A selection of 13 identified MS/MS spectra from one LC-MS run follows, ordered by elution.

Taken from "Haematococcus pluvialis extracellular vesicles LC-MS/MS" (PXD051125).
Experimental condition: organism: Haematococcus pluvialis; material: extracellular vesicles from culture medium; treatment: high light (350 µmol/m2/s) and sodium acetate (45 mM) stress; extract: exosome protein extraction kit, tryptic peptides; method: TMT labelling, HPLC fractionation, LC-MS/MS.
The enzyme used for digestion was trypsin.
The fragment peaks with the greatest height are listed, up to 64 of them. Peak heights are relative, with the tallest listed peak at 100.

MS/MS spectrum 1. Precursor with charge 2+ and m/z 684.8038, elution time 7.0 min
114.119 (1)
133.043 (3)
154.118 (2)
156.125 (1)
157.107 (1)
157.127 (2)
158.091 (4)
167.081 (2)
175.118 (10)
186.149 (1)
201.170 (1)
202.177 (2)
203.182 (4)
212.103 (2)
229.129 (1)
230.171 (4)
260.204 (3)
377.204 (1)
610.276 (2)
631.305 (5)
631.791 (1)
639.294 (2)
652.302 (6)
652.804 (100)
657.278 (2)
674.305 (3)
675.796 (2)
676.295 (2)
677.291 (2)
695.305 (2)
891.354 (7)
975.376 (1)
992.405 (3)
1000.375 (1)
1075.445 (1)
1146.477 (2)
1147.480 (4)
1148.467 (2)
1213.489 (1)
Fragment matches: y1 +R at 175.118, y6 at 674.305, y8 +GC(cam) at 891.354, y9 +T at 992.405, b1 +(tmt)-M(ox) at 377.204, b4 +TGC(cam) at 695.305, y1-H2O at 157.107, y1-NH3 at 158.091, y2-NH3 at 229.129, y6-NH3 at 657.278, y9-NH3 at 975.376, b4-CH4SO at 631.305, b4-H2O at 677.291, p-CH4SO(2+) at 652.804, p-H2O(2+) at 675.796, p-NH3(2+) at 676.295, immonium C(cam) at 133.043, whole tag at 230.171
Possible peptides:
- (tmt)-M(ox)TGC(cam)PNGC(cam)AR [0.85]
- something else [0.15]

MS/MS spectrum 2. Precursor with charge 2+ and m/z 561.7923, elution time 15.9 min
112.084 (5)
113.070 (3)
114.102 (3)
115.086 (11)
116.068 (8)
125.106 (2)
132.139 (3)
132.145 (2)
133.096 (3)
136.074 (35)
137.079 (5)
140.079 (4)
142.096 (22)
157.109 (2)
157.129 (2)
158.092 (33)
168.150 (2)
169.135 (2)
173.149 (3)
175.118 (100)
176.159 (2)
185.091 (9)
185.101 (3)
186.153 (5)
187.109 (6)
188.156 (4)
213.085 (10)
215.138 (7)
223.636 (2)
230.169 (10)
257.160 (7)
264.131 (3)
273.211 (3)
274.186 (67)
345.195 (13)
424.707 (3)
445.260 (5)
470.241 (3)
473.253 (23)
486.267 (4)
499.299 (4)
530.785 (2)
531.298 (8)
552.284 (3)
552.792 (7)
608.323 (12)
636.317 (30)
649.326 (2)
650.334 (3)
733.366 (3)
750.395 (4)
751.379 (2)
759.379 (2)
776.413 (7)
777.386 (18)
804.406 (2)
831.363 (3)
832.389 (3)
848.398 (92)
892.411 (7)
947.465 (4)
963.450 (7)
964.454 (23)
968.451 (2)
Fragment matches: y1 +R at 175.118, y2 +V at 274.186, y4 +PD at 486.267, y5 +Y at 649.326, y6 +Q at 777.386, b1 +(tmt)-D at 345.195, b2 +Q at 473.253, b3 +Y at 636.317, b4 +P at 733.366, b5 +D at 848.398, b6 +V at 947.465, y1-H2O at 157.109, y1-NH3 at 158.092, y2-NH3 at 257.160, y6-H2O at 759.379, b5-NH3 at 831.363, a2 at 445.260, a3 at 608.323, p-H2O(2+) at 552.284, int PD-CO at 185.091, int PD at 213.085, immonium Y at 136.074, whole tag at 230.169, immonium Y+i at 137.079, y5+i at 650.334
Possible peptides:
- (tmt)-DQYPDVR at M+1 [0.99]

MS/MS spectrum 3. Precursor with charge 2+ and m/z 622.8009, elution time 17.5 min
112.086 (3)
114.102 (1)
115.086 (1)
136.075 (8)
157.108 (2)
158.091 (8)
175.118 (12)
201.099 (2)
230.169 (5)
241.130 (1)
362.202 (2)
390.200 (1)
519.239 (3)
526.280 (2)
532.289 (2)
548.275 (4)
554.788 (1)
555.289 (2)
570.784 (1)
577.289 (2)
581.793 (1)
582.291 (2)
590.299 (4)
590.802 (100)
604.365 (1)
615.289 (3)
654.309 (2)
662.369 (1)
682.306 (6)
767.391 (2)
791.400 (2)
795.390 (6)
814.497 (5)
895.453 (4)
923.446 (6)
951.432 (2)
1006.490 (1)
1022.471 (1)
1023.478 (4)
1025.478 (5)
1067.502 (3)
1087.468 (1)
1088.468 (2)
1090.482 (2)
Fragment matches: y1 +R at 175.118, b1 +(tmt)-C(cam) at 390.200, b2 +E at 519.239, b3 +Y at 682.306, b4 +L at 795.390, b5 +Q at 923.446, y1-H2O at 157.108, y1-NH3 at 158.091, y6-CH4SO at 791.400, b6-CH4SO at 1006.490, a1 at 362.202, a3 at 654.309, a4 at 767.391, a5 at 895.453, p-CH4SO(2+) at 590.802, immonium R-NH3 at 112.086, immonium Y at 136.075, whole tag at 230.169
Possible peptides:
- (tmt)-C(cam)EYLQM(ox)R [0.99]

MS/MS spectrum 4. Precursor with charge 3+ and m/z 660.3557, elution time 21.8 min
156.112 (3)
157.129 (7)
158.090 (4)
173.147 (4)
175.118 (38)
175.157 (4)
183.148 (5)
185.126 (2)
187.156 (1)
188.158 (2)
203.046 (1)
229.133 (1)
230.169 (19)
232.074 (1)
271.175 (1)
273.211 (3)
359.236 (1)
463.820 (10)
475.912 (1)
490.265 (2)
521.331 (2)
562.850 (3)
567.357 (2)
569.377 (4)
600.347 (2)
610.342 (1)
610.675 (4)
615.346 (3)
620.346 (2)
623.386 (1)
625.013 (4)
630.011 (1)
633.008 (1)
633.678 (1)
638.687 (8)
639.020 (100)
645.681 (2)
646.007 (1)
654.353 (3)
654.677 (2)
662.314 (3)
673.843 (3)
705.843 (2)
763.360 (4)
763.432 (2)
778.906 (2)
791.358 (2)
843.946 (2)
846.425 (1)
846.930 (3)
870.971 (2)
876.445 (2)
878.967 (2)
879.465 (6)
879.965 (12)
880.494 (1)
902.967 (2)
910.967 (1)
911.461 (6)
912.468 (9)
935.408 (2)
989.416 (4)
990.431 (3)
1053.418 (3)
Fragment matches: y1 +R at 175.118, y3 +AI at 359.236, y5 +PI at 569.377, y6(2+) +K(tmt) at 463.820, y7(2+) +D at 521.331, b4 at 662.314, b5 +E at 791.358, b7 +M(ox)D at 1053.418, b8(2+) +K(tmt) at 705.843, b11(2+) +PIA at 846.425, b12(2+) +I at 902.967, y1-NH3 at 158.090, y2-NH3 at 271.175, b7-CH4SO at 989.416, a5 at 763.360, p-CH4SO(3+) at 639.020, p-H2O(3+) at 654.353, p-NH3(3+) at 654.677, whole tag at 230.169
Possible peptides:
- (tmt)-C(cam)GNTEM(ox)DK(tmt)PIAIR [0.99]

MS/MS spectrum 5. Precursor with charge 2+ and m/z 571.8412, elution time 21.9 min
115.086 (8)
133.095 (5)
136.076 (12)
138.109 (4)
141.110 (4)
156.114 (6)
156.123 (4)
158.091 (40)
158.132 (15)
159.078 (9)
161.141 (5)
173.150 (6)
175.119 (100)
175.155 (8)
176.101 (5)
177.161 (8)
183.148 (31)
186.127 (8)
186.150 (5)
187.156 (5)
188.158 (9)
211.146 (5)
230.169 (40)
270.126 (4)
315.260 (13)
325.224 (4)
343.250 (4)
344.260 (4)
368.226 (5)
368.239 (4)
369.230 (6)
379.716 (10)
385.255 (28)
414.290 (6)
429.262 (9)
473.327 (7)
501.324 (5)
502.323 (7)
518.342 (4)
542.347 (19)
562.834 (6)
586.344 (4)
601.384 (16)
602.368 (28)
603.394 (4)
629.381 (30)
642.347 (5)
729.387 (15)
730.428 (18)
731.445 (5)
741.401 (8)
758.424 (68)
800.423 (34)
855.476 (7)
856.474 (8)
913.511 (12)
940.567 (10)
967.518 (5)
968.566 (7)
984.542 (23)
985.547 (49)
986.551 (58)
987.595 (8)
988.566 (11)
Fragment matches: y1 +R at 175.119, y3 +PL at 385.255, y6 +SQE at 729.387, y7 +A at 800.423, b1 +(tmt)-L at 343.250, b2 +A at 414.290, b3 +S at 501.324, b4 +Q at 629.381, b5 +E at 758.424, b6 +P at 855.476, b7 +L at 968.566, y1-NH3 at 158.091, y3-NH3 at 368.226, b5-NH3 at 741.401, a1 at 315.260, a3 at 473.327, a4 at 601.384, a5 at 730.428, a7 at 940.567, p-H2O(2+) at 562.834, int AS at 159.078, int PL-CO at 183.148, int PL at 211.146, whole tag at 230.169
Possible peptides:
- (tmt)-LASQEPLR [0.99]

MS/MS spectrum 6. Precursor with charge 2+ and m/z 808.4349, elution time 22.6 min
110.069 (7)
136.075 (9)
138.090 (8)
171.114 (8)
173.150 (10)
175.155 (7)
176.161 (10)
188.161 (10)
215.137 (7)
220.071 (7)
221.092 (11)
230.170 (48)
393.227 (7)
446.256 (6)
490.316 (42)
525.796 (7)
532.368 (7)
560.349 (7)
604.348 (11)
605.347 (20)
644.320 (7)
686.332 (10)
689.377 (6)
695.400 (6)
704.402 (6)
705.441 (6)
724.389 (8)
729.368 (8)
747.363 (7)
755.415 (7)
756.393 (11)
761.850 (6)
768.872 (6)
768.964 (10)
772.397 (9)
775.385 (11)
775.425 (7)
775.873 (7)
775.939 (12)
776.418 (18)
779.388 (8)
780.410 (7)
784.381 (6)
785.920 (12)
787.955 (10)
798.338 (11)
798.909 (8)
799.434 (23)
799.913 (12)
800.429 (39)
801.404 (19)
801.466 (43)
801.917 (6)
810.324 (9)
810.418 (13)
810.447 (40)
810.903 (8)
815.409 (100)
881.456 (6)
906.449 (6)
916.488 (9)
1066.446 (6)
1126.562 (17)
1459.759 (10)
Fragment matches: y2 +NK(tmt) at 490.316, y3 +N(deam) at 605.347, y4 +V at 704.402, y5 +P at 801.466, y6 +D at 916.488, b5 at 815.409, b8 +PVN(deam) at 1126.562, p-H2O(2+) at 799.434, p-NH3(2+) at 799.913, whole tag at 230.170
Possible peptides:
- (tmt)-DQLNDPVN(deam)NK(tmt) [0.99]

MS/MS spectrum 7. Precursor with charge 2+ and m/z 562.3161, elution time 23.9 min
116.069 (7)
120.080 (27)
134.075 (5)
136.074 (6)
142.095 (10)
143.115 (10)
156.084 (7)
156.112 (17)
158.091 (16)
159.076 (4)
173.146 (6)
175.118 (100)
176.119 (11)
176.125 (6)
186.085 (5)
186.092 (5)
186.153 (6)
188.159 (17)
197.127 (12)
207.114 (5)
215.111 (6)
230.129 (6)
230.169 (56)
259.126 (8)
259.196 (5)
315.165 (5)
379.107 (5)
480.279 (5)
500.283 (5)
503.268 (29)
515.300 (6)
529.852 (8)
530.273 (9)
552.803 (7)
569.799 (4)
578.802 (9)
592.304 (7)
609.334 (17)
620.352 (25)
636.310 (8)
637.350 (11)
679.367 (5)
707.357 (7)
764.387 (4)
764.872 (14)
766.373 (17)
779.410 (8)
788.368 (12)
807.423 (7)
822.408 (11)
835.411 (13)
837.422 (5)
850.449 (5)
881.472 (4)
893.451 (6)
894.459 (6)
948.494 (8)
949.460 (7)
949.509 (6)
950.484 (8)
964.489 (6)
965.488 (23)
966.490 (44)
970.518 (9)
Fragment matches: y1 +R at 175.118, y5 at 620.352, y7 +SD at 822.408, b3 +(tmt)-ASD at 503.268, b5 +FG at 707.357, b6 +Q at 835.411, b7 +L at 948.494, y1-NH3 at 158.091, a6 at 807.423, p-H2O(2+) at 552.803, immonium F at 120.080, whole tag at 230.169
Possible peptides:
- (tmt)-ASDFGQLR at M+1 [0.90]

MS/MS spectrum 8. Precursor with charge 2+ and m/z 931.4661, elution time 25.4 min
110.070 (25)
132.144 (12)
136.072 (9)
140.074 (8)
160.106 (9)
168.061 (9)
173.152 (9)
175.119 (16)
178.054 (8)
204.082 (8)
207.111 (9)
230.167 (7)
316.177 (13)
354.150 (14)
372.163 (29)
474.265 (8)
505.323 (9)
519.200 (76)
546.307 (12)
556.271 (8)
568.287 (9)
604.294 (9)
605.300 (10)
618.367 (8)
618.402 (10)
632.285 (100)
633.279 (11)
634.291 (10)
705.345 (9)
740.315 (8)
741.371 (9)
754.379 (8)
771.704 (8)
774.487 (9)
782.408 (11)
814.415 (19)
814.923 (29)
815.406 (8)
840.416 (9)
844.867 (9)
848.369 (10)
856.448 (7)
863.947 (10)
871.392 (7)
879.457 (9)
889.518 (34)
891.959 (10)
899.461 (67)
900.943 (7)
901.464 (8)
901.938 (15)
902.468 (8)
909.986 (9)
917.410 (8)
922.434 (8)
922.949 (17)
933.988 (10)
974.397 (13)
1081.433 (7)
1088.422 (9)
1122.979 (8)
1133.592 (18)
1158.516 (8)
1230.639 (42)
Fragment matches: y2 +EK(tmt) at 505.323, y3 +L at 618.402, y5 +GV at 774.487, y6 +D at 889.518, y8 +ED at 1133.592, y9 +P at 1230.639, y12(2+) +HM(ox)L at 814.415, b3 +AYH at 372.163, b4 +M(ox) at 519.200, b5 +L at 632.285, b9 at 1088.422, y12-CH4SO(2+) at 782.408, b3-H2O at 354.150, b5-CH4SO at 568.287, a2 at 207.111, a5 at 604.294, p-CH4SO(2+) at 899.461, p-NH3(2+) at 922.949, immonium H at 110.070, y12(2+)+i at 814.923
Possible peptides:
- AYHM(ox)LPEDDGVLEK(tmt) [0.99]

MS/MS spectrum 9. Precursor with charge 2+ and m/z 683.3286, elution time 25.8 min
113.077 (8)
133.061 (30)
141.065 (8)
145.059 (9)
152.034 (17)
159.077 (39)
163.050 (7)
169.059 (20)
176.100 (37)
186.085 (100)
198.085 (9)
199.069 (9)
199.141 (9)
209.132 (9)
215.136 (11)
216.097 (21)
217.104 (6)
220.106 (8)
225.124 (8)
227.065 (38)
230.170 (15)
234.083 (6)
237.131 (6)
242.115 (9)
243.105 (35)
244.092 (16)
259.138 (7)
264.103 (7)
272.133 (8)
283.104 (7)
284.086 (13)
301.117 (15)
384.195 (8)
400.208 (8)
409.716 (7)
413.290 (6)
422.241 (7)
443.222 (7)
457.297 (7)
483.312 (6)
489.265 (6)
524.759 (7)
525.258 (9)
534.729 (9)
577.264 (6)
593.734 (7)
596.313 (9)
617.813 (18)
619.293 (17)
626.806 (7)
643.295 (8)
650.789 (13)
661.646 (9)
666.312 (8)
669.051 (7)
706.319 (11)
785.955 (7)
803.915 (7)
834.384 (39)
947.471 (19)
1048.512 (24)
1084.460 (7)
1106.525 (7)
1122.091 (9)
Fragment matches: y1 +N at 133.061, b3 +(tmt)-EEM at 619.293, b4 +S at 706.319, b5 +Q at 834.384, b6 +L at 947.471, b7 +T at 1048.512, y2-NH3 at 244.092, y3-NH3 at 301.117, y6-NH3 at 643.295, whole tag at 230.170
Possible peptides:
- (tmt)-EEMSQLTGQN [0.99]

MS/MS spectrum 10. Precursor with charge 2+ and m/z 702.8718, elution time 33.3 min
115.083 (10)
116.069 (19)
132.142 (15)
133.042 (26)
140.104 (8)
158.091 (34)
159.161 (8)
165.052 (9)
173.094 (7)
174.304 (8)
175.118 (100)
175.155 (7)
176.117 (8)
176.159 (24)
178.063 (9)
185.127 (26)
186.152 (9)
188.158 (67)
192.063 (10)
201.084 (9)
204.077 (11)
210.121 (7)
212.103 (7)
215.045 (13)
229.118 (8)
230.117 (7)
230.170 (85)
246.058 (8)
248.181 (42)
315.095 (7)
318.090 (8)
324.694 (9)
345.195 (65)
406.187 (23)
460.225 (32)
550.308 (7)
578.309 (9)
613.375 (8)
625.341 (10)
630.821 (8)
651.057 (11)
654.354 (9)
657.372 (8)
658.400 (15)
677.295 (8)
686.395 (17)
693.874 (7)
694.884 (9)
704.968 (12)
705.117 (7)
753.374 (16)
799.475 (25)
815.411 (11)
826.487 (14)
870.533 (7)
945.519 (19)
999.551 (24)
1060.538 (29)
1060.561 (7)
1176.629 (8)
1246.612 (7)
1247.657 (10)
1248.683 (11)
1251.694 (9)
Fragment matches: y1 +R at 175.118, y3 +AC(cam) at 406.187, y8 at 945.519, y9 +D at 1060.538, b1 +(tmt)-N(deam) at 345.195, b2 +D at 460.225, b4 +II at 686.395, b5 +L at 799.475, b7 +AE at 999.551, y1-NH3 at 158.091, y7-NH3 at 815.411, a4 at 658.400, p-H2O(2+) at 693.874, immonium C(cam) at 133.042, whole tag at 230.170
Possible peptides:
- (tmt)-N(deam)DIILAEAC(cam)R [0.99]

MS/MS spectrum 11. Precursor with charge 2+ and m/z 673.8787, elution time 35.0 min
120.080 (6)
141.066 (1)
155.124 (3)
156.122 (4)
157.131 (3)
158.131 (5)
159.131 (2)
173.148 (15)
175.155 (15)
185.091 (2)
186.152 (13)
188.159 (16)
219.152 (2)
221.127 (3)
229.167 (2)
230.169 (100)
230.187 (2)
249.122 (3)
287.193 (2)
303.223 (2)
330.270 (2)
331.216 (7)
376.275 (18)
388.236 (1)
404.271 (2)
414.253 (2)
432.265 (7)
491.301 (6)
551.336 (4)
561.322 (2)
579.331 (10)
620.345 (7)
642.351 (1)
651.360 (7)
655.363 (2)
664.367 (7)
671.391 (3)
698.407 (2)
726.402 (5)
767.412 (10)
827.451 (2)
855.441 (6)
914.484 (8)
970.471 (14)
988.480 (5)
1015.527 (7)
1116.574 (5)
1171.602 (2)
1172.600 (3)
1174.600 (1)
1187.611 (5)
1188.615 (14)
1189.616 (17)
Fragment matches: y1 +K(tmt) at 376.275, y2 +D at 491.301, y3 +E at 620.345, y4 +F at 767.412, y5 +F at 914.484, y6 +T at 1015.527, b1 +(tmt)-T at 331.216, b2 +T at 432.265, b3 +F at 579.331, b4 +F at 726.402, b5 +E at 855.441, b6 +D at 970.471, b2-H2O at 414.253, b3-H2O at 561.322, a1 at 303.223, a2 at 404.271, a3 at 551.336, a4 at 698.407, a5 at 827.451, p-H2O(2+) at 664.367, immonium F at 120.080, whole tag at 230.169
Possible peptides:
- (tmt)-TTFFEDK(tmt) at M+1 [0.99]

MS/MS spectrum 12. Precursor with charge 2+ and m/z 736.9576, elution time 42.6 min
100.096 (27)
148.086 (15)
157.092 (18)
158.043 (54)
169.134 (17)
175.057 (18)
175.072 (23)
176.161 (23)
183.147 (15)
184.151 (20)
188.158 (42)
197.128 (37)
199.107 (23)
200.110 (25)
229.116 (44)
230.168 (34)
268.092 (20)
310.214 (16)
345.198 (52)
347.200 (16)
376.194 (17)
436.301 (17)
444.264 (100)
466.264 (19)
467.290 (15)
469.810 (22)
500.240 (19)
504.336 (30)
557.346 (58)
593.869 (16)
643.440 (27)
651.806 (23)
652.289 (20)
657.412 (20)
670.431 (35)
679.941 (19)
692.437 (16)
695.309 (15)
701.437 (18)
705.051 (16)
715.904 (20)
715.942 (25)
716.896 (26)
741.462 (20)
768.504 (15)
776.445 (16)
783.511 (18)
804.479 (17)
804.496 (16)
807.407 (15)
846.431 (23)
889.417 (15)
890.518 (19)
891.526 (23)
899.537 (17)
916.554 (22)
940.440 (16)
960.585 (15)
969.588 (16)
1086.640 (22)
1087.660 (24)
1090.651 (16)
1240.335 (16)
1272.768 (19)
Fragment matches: y3 +GK(tmt)A at 504.336, y7 at 916.554, b1 +(tmt)-D at 345.198, b2 +V at 444.264, b3 +L at 557.346, b4 +L at 670.431, b5 +L at 783.511, b7 +DA at 969.588, b9(2+) +GK(tmt) at 692.437, y7-NH3 at 899.537, whole tag at 230.168
Possible peptides:
- (tmt)-DVLLLDAGK(tmt)A [0.99]

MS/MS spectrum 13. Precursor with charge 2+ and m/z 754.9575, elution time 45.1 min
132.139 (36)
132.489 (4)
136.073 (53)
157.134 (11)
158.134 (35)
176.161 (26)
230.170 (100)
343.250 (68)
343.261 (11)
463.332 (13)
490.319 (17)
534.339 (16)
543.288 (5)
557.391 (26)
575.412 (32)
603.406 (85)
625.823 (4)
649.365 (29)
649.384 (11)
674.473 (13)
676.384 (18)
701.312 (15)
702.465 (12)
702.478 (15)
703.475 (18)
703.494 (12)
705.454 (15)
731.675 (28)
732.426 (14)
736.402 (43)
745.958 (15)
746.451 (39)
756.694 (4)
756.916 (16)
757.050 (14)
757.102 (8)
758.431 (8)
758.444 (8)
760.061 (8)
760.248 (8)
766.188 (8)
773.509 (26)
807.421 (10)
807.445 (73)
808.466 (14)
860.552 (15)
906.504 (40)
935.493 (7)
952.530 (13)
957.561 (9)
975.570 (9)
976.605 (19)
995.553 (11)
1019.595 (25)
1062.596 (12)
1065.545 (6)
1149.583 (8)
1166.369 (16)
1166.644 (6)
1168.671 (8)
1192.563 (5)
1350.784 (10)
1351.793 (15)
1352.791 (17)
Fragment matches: y3 +SAK(tmt) at 534.339, y4 +D at 649.365, y5 +S at 736.402, y6 +A at 807.445, y7 +V at 906.504, y8 +L at 1019.595, y9 +F at 1166.644, b1 +(tmt)-L at 343.250, b2 +F at 490.319, b3 +L at 603.406, b4 +V at 702.478, b5 +A at 773.509, b6 +S at 860.552, b7 +D at 975.570, b8 +S at 1062.596, b7-H2O at 957.561, a3 at 575.412, a4 at 674.473, p-H2O(2+) at 745.958, p-NH3(2+) at 746.451, whole tag at 230.170
Possible peptides:
- (tmt)-LFLVASDSAK(tmt) [0.99]